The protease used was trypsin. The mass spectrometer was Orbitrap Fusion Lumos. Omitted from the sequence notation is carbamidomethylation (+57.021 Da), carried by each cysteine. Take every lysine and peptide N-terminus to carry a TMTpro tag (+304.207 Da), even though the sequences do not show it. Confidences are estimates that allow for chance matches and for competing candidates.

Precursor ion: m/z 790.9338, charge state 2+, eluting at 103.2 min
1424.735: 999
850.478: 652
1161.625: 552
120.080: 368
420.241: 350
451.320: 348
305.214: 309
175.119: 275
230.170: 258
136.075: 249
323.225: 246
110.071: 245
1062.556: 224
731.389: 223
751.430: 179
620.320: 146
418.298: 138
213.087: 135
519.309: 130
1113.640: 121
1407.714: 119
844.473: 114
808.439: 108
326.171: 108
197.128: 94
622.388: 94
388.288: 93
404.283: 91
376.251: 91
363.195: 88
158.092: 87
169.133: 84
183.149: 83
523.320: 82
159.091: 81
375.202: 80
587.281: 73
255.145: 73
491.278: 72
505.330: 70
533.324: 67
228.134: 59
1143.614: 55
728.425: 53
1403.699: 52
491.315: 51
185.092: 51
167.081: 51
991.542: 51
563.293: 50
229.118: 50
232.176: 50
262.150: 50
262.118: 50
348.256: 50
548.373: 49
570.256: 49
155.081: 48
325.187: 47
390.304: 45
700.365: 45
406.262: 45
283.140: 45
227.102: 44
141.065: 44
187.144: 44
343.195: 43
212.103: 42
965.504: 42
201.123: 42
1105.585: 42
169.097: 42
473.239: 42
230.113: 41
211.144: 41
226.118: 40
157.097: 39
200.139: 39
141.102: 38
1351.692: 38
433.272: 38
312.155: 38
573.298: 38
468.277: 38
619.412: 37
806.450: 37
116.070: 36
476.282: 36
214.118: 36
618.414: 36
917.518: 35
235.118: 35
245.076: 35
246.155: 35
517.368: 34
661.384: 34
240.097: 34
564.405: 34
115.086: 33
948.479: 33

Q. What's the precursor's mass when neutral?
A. 1579.853 Da, where the mass equals 2 times (m/z − 1.00728).

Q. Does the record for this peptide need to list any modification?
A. Nope.

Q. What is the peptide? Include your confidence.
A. DVPDLFNITSR 0.99

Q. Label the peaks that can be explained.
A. 120.080 -> immonium F | 158.092 -> y1-NH3+ | 175.119 -> y1+ | 262.150 -> y2+ | 305.214 -> whole tag | 312.155 -> int VPD | 326.171 -> int PDL | 363.195 -> y3+ | 375.202 -> int LFN | 420.241 -> b1+ | 473.239 -> int PDLF | 476.282 -> y4+ | 491.315 -> a2+ | 519.309 -> b2+ | 573.298 -> y5-NH3+ | 587.281 -> int PDLFN | 700.365 -> int PDLFNI | 731.389 -> b4+ | 844.473 -> b5+ | 850.478 -> y7+ | 948.479 -> y8-NH3+ | 965.504 -> y8+ | 991.542 -> b6+ | 1062.556 -> y9+ | 1105.585 -> b7+ | 1143.614 -> y10-H2O+ | 1161.625 -> y10+
Likely co-fragmented peptide: GEEPGQDQDPVQLLSGFPR [z=3] - 491.278 -> b2+ | 563.293 -> y5+ | 620.320 -> b3+ | 917.518 -> y8+ | 1113.640 -> y10+